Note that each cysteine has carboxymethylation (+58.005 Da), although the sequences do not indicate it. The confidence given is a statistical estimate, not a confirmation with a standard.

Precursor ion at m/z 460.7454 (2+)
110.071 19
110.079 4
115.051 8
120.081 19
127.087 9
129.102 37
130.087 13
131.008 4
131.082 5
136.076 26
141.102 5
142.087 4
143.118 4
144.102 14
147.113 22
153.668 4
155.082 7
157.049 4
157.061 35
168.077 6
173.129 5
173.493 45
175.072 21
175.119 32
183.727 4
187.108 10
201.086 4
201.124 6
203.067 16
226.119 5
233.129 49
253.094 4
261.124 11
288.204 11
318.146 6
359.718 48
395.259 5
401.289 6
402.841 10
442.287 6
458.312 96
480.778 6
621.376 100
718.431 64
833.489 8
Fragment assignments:
- 175.119: y1 +R
- 288.204: y2 +I
- 401.289: y3 +I
- 458.312: y4 +G
- 621.376: y5 +Y
- 718.431: y6 +P
- 359.718: y6++
- 203.067: b2 +SD
- 175.072: a2
- 233.129: internal PY-CO
- 261.124: internal PY
- 318.146: internal PYG
- 136.076: imm(Y)
Sequence: SDPYGIIR
Conf.: confident, 99%
PTMs: none; Molecular formula: C41H65N11O13; Error: -0.1 ppm; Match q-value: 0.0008; Source protein: Extended synaptotagmin-2 (ESYT2, A0FGR8); Location: 412-419; Taxon: Homo sapiens; Measured neutral mass: 919.476 Da; Stretches of unproven order: S1-D2

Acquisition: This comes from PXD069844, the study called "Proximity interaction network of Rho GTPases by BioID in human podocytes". Species sampled: Homo sapiens. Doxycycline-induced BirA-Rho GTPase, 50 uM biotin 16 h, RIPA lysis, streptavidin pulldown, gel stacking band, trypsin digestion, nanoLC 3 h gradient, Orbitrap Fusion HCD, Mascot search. Recorded for this sample: material: immortalized podocytes, streptavidin pulldown; treatment: BioID bait Rac1; genotype: wild type. Digestion was done with trypsin. Spectra were acquired on Orbitrap Fusion.